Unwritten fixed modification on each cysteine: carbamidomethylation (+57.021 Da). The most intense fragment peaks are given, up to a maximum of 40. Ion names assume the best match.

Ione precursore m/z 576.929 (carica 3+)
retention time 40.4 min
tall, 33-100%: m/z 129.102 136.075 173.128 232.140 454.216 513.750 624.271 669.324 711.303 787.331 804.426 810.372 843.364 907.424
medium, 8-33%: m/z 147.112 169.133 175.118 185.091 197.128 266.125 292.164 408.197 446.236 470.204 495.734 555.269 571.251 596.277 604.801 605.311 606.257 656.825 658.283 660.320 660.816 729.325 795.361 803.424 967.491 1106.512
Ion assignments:
147.112,y1
470.204,y3
571.251,y4
658.283,y5
729.325,y6
843.364,y7
266.125,b2
408.197,b4
624.271,b6
787.331,b7
129.102,y1-H2O
292.164,y2-H2O
711.303,y6-H2O
606.257,b6-H2O
596.277,a6
136.075,Y immonium
Top candidate: HQAASEYVNASTCYK
Conf.: firm
Modifications: only the fixed ones
Elemental formula: C73H109N21O26S
Calculated monoisotopic mass: 1727.7573 Da
Bond coverage: 10 of 14
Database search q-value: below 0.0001
Measured neutral mass: 1727.765 Da
Residues the ladder does not order: H1-Q2, S5-E6, C13-Y14

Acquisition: Sampled organism(s): Mytilus edulis. Conditions of this sample: material: digestive gland mitochondria; extract: phosphoprotein enrichment; treatment: hypoxia-reoxygenation (10 min anoxia, 15 min reoxygenation). Proteolytic enzyme: trypsin. MS/MS acquired on Q Exactive.